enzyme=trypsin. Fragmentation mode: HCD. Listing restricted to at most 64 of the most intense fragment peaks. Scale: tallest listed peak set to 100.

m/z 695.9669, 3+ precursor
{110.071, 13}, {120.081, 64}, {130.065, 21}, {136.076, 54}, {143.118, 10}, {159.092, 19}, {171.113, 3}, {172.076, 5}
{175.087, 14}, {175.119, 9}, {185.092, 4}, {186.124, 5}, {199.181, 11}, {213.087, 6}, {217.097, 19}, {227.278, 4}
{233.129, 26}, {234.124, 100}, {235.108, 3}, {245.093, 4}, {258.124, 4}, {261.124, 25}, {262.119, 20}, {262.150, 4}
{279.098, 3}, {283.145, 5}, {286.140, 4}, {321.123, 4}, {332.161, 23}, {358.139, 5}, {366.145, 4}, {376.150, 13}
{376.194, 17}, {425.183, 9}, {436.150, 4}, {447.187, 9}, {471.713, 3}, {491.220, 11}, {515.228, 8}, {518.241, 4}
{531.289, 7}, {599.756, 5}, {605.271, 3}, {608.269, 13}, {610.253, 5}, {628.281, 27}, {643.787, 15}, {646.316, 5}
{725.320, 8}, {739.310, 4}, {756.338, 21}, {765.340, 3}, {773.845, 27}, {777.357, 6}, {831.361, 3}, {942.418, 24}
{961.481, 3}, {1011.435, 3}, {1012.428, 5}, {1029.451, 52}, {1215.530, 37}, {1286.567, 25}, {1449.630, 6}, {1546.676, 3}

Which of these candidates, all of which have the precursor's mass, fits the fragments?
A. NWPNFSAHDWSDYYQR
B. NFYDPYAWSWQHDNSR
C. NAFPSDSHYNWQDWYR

Answer: B (NFYDPYAWSWQHDNSR). Per candidate, the matched b and y ions number 2 for A, 21 for B and 1 for C.

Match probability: 99%
Matched peaks:
110.07 Imm-H
120.08 Imm-F
136.08 Imm-Y
159.09 Imm-W
175.12 y1
185.09 internal-DP-CO
213.09 internal-DP
233.13 internal-PY-CO
234.12 a2
235.11 internal-YA
245.09 b2-NH3
258.12 internal-AW
261.12 internal-PY
262.12 b2
262.15 y2
279.10 internal-YD
332.16 internal-PYA
376.15 internal-YDP
376.19 y3
425.18 b3
447.19 internal-DPYA
471.71 y7++
491.22 y4
515.23 y8++
518.24 internal-PYAW
599.76 y9-NH3++
605.27 internal-PYAWS
608.27 y9++
628.28 y5
643.79 y10++
725.32 y11++
739.31 y6-NH3
756.34 y6
765.34 y12-NH3++
773.85 y12++
831.36 y13++
942.42 y7
1011.44 y8-H2O
1012.43 y8-NH3
1029.45 y8
1215.53 y9
1286.57 y10
1449.63 y11
1546.68 y12